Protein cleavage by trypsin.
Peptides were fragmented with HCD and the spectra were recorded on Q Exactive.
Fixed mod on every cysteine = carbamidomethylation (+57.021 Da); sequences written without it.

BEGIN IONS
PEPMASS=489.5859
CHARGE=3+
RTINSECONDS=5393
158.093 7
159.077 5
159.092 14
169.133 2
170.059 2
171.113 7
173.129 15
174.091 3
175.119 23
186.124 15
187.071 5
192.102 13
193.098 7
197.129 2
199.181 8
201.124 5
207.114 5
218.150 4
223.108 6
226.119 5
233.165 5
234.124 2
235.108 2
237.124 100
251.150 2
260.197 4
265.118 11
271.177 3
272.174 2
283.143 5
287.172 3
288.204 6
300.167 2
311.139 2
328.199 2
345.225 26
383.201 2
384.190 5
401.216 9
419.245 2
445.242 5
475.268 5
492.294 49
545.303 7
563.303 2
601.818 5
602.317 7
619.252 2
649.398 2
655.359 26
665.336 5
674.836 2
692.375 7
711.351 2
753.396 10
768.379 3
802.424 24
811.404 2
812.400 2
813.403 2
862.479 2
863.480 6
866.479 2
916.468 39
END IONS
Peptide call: TYTGKNFYFGIR (confidence 99%)
Precursor error: +0.3 ppm
Matched intensity: 68%
Precursor neutral mass: 1465.736 Da
Fragment assignments: 175.12 [y_1] | 288.20 [y_2] | 345.23 [y_3] | 492.29 [y_4] | 655.36 [y_5] | 802.42 [y_6] | 916.47 [y_7] | 601.82 [y_10^2] | 265.12 [b_2] | 665.34 [b_6] | 812.40 [b_7] | 158.09 [y_1-NH3] | 271.18 [y_2-NH3] | 328.20 [y_3-NH3] | 475.27 [y_4-NH3] | 674.84 [y_11-NH3^2] | 237.12 [a_2] | 159.08 [internal-TG] | 171.11 [internal-GI] | 186.12 [internal-GK] | 283.14 [internal-FY-CO] | 287.17 [internal-TGK] | 300.17 [internal-GKN] | 311.14 [internal-FY] | 401.22 [internal-TGKN] | 602.32 [y_10^2 iso1]